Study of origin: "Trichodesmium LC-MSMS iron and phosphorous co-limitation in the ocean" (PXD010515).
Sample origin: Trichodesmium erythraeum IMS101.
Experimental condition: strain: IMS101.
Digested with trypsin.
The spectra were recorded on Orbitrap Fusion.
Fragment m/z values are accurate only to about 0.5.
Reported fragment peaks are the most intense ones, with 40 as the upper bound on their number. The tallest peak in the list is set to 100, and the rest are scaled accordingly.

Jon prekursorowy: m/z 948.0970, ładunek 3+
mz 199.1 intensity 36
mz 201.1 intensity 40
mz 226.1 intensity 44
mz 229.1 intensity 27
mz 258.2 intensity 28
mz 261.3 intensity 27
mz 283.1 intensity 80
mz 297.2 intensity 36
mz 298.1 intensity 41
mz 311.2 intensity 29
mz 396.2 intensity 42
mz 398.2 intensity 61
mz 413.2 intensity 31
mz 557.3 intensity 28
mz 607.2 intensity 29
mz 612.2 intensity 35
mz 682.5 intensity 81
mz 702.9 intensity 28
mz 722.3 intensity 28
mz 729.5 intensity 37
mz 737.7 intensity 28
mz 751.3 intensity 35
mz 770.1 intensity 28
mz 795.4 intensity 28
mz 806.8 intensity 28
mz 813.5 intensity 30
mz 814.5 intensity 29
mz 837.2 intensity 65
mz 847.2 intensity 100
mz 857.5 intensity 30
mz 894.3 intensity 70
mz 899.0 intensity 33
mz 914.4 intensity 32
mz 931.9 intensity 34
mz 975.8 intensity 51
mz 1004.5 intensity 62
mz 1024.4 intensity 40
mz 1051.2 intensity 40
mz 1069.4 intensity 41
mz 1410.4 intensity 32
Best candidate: M[Oxidation]YPQAVWAQIEVAC[Carbamidomethyl]QHYEENFGR [0.90]
Error: +1.8 ppm
Cleavages seen: 8 of 22
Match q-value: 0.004
Protein match: Glycoside hydrolase, family 57 (Tery_0045, Q11AB3)
Protein positions: 158-180
Species: Trichodesmium erythraeum
Measured neutral mass: 2841.269 Da
Order not fixed by the main ion series: M1-Y2, P3-A5, A8-V12, A13-Q15, E18-R23
Fragment assignments: 283.1 a2, 311.2 b2, 607.2 b5, 751.3 y6, 806.8 y20-NH3 3+ or y20-H2O 3+, 914.4 y7, 975.8 y16 2+, 1051.2 y8, 1069.4 y17 2+, 1410.4 y11